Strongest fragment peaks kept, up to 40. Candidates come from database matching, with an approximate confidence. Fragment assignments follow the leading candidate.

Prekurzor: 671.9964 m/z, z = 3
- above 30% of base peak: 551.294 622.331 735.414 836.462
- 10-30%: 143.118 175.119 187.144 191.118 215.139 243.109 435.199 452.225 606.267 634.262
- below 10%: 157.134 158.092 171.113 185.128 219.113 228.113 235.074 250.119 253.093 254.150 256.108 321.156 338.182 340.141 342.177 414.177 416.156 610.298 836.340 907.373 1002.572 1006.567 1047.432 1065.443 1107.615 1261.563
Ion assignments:
| m/z | ion |
|---|---|
| 175.119 | y1 |
| 338.182 | y2 |
| 452.225 | y3 |
| 551.294 | y4 |
| 622.331 | y5 |
| 735.414 | y6 |
| 836.462 | y7 |
| 1006.567 | y9 |
| 1107.615 | y10 |
| 219.113 | b2 |
| 634.262 | b5 |
| 836.340 | b6 |
| 907.373 | b7 |
| 1065.443 | b9 |
| 158.092 | y1-NH3 |
| 321.156 | y2-NH3 |
| 435.199 | y3-NH3 |
| 1047.432 | b9-H2O |
| 1261.563 | b11-H2O |
| 191.118 | a2 |
| 606.267 | a5 |
| 143.118 | internal-GL-CO |
| 157.134 | internal-LA-CO |
| 171.113 | internal-GL |
| 185.128 | internal-LA |
| 187.144 | internal-LT-CO |
| 215.139 | internal-LT |
| 253.093 | internal-DH |
| 340.141 | internal-HW[+15.9949] |
| 416.156 | internal-YDH |
Sequence: AFYDHW[+15.9949]ATGLTLAVNYR
Confidence in the match: 0.90
Also possible: none close
Share of listed intensity explained: 88%; Bonds covered: 13 of 16; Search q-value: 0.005; Protein match: Outer membrane protein (VSAL_I1132, B6EJ86); Species: Aliivibrio salmonicida; Stretches of unproven order: A1-F2, Y3-H5

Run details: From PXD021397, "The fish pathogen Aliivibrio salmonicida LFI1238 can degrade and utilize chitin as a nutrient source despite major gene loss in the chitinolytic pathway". Species of origin: Aliivibrio salmonicida LFI1238. Sample details: strain: LFI1238; medium: minimal medium with 1% beta-chitin as sole carbon source; time: mid-exponential phase. Digest: trypsin. Mass spectrometer: Q Exactive. Fragmentation method: HCD.